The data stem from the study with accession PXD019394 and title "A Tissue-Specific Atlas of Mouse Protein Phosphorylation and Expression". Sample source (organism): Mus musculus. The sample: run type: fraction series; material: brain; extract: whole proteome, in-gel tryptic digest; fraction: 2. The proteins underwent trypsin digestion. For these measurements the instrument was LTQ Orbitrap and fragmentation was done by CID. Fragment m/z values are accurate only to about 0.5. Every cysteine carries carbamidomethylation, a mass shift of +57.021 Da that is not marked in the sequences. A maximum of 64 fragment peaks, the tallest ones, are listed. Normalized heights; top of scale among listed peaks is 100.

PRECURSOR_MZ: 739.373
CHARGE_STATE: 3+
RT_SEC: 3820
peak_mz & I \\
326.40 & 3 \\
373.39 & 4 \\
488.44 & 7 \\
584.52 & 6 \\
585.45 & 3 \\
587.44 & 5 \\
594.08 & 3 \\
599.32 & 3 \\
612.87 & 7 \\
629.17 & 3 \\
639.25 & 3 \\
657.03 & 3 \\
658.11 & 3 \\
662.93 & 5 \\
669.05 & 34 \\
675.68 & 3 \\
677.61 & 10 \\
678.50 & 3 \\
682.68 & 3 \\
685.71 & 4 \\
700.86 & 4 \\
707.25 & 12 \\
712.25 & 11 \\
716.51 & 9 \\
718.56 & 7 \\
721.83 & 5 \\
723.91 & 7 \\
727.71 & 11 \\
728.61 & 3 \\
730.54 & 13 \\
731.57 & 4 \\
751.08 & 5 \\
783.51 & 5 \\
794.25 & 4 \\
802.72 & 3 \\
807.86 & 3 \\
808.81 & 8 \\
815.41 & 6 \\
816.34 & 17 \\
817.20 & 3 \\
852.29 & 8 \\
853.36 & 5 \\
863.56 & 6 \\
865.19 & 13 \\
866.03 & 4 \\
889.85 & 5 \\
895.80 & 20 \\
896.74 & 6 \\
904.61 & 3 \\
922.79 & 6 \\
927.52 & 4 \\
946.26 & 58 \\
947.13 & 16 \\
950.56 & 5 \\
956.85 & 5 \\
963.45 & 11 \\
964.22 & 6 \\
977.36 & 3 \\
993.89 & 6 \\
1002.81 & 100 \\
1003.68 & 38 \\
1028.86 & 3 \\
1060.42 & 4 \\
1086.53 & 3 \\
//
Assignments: y3 at 373.39, y4 at 488.44, y5 at 587.44, y7 at 863.56, y8 at 950.56, y10^2+ at 594.08, y11^2+ at 658.11, y14^2+ at 852.29, y15^2+ at 895.80, y16^2+ at 946.26, y17^2+ at 1002.81, y17^3+ at 669.05, b3 at 326.40, b12^2+ at 677.61, b15^2+ at 865.19, y6 or b7 at 716.51
Proposed peptides:
#1 VIITSSDWQHVSFEVDPTR (prob. 99%)
Elemental formula: C99H150N26O32 | Bond coverage: 11 of 18 | Source protein: Neurofibromin (Nf1, Q04690) | Taxon: Mus musculus